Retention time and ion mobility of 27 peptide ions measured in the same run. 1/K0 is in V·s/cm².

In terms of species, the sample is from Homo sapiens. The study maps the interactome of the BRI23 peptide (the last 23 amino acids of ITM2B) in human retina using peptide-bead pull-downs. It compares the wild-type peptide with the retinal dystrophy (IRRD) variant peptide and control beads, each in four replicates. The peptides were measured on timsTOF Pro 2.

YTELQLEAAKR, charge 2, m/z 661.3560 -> 1/K0 0.987, RT 16.2 min
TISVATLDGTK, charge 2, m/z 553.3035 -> 1/K0 0.874, RT 21.2 min
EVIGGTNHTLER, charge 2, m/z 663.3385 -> 1/K0 0.966, RT 10.8 min
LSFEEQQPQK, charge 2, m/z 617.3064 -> 1/K0 0.909, RT 15.0 min
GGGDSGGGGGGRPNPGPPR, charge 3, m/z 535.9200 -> 1/K0 0.819, RT 6.6 min
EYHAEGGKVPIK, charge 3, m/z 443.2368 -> 1/K0 0.802, RT 8.8 min
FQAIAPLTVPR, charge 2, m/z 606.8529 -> 1/K0 0.932, RT 32.0 min
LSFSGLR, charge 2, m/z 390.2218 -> 1/K0 0.756, RT 24.0 min
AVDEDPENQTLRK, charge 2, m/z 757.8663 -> 1/K0 1.009, RT 9.4 min
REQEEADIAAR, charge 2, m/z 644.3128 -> 1/K0 0.927, RT 7.8 min
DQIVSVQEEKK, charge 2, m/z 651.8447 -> 1/K0 0.969, RT 10.1 min
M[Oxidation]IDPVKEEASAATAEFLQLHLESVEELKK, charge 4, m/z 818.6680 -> 1/K0 1.071, RT 41.5 min
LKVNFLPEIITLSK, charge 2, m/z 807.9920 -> 1/K0 1.102, RT 41.5 min
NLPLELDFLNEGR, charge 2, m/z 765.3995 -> 1/K0 1.016, RT 41.6 min
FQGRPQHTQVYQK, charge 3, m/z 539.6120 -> 1/K0 0.814, RT 7.0 min
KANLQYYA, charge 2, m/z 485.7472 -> 1/K0 0.820, RT 15.1 min
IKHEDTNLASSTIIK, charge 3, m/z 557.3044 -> 1/K0 0.813, RT 14.7 min
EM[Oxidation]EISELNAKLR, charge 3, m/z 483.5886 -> 1/K0 0.775, RT 11.8 min
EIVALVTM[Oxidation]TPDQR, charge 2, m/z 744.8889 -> 1/K0 1.025, RT 32.2 min
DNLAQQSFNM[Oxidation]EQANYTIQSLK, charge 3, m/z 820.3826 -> 1/K0 1.039, RT 36.2 min
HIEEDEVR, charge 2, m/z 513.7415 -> 1/K0 0.847, RT 6.7 min
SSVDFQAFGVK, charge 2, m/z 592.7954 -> 1/K0 0.904, RT 30.6 min
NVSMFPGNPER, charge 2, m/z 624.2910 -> 1/K0 0.930, RT 21.2 min
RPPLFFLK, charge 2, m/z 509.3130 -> 1/K0 0.888, RT 32.7 min
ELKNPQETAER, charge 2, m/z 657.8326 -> 1/K0 0.911, RT 7.0 min
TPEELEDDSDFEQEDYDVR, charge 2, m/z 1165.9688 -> 1/K0 1.232, RT 26.3 min
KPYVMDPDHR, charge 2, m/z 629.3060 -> 1/K0 0.903, RT 9.0 min